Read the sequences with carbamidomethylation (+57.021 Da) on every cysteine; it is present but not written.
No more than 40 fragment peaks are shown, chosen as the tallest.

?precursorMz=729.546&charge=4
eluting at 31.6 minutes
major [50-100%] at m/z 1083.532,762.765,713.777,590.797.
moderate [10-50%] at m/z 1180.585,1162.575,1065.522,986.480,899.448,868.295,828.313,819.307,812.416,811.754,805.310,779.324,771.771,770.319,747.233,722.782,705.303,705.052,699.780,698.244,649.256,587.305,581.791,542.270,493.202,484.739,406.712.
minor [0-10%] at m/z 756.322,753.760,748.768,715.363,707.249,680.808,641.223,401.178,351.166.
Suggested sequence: RREEDDS(ph)DS(ph)ENELPPSSPQQHFR - secure
Modifications: phosphorylation on S7 and phosphorylation on S9
Monoisotopic mass: 2914.1556 Da
Explained intensity: 72%
Backbone bonds with an ion: 10 of 22
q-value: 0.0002
Measured neutral mass: 2914.155 Da
What each peak is: y4 587.305; y5 715.363; y6 812.416; y6(2+) 406.712; y7 899.448; y8 986.480; y9 1083.532; y9(2+) 542.270; y10 1180.585; y10(2+) 590.797; b6(2+) 401.178; b11(2+) 747.233; b12(2+) 811.754; b13(2+) 868.295; y8-H2O(2+) 484.739; y9-H2O 1065.522; y10-H2O 1162.575; y10-H2O(2+) 581.791; b8-H3PO4(2+) 493.202; b10-H3PO4(2+) 641.223; b11-H3PO4(2+) 698.244; b12-H3PO4(2+) 762.765; b13-H3PO4(2+) 819.307; p-H3PO4(4+) 705.052; p-H3PO4(4+) M+1 705.303

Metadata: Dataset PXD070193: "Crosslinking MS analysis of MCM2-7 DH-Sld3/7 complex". The sample originates from Saccharomyces cerevisiae. Sample details: run type: fraction series; material: purified MCM2-7 double hexamer-Sld3/Sld7 protein complex; treatment: BS3 crosslinking; dose: 5 mM BS3; extract: tryptic peptides, size exclusion enriched crosslinked peptides; fraction: SEC fraction 10. Digested with trypsin. Source instrument: Orbitrap Fusion Lumos.